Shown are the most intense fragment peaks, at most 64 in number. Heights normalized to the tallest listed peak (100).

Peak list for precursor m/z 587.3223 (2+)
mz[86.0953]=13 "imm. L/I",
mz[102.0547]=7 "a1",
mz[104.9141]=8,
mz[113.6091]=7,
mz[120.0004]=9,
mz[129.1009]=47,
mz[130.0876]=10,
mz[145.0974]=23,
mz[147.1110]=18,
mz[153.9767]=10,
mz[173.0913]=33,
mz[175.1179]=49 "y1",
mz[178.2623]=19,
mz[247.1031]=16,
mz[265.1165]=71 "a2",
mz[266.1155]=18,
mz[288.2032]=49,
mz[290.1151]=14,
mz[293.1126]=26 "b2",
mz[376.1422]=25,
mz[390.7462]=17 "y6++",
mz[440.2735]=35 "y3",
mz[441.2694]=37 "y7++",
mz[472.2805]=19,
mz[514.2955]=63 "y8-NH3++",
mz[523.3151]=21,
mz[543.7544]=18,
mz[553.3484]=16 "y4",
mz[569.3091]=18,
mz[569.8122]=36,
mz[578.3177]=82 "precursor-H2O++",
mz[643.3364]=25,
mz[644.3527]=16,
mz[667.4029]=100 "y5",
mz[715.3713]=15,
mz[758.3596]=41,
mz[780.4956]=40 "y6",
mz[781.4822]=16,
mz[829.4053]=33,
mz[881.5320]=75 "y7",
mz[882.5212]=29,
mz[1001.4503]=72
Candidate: EYTINLHKR (confidence 50%) / EYTINIHKR (confidence 50%)
Precursor neutral mass: 1172.630 Da

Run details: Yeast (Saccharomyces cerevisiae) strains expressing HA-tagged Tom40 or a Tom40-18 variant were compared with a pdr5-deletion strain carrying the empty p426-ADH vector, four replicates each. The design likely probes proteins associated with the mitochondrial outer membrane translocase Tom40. Conditions of this sample: organism: Saccharomyces cerevisiae. Enzyme used for proteolysis: trypsin. Which fragmentation method? HCD.